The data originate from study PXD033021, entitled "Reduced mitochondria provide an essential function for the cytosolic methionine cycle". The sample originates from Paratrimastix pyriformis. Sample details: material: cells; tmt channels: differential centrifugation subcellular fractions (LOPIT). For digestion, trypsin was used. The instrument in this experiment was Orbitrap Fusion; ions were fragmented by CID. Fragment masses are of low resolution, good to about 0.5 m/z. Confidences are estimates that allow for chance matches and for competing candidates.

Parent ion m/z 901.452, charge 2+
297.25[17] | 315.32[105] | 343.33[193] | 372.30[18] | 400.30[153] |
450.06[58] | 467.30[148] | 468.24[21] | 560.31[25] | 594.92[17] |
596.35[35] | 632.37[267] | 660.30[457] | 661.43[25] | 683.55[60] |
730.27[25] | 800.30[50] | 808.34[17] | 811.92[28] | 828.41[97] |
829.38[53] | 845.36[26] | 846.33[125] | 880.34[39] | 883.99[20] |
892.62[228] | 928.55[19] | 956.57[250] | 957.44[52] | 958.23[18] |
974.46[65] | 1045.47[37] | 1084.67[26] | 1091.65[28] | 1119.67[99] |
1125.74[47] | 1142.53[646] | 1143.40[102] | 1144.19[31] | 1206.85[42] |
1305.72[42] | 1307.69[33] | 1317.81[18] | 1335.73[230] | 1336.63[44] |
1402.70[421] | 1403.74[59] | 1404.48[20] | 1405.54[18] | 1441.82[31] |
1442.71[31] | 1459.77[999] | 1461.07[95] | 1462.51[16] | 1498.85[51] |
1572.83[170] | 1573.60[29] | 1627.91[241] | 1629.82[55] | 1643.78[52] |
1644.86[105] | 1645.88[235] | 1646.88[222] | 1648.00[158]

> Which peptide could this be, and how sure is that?
(+229.16)-LGPYPAQYSEYER [almost certain]

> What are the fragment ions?
y(3) +YER at 467.30, y(4) +E at 596.35, y(6) +YS at 846.33, y(7) +Q at 974.46, y(8) +A at 1045.47, y(9) +P at 1142.53, y(10) +Y at 1305.72, y(11) +P at 1402.70, y(12) +G at 1459.77, b(1) +(+229.16)-L at 343.33, b(2) +G at 400.30, b(4) +PY at 660.30, b(7) +PAQ at 956.57, b(8) +Y at 1119.67, b(9) +S at 1206.85, b(10) +E at 1335.73, b(11) +Y at 1498.85, b(12) +E at 1627.91, y(12)-18 at 1441.82, b(10)-18 at 1317.81, a(1) at 315.32, a(2) at 372.30, a(4) at 632.37, a(8) at 1091.65, a(10) at 1307.69, y(6)-18 or b(6) at 828.41, precursor-18^2 at 892.62, y(3) M+1 at 468.24, b(4) M+1 at 661.43, y(9) M+1 at 1143.40, b(10) M+1 at 1336.63, y(11) M+1 at 1403.74

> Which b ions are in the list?
b1, b2, b4, b7, b8, b9, b10, b11 and b12.

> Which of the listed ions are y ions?
y3, y4, y6, y7, y8, y9, y10, y11 and y12.

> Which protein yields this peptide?
Histidinol-phosphate aminotransferase (PAPYR_5272, A0ABQ8UK18), residues 103 to 115.

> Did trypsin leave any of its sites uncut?
Zero missed sites.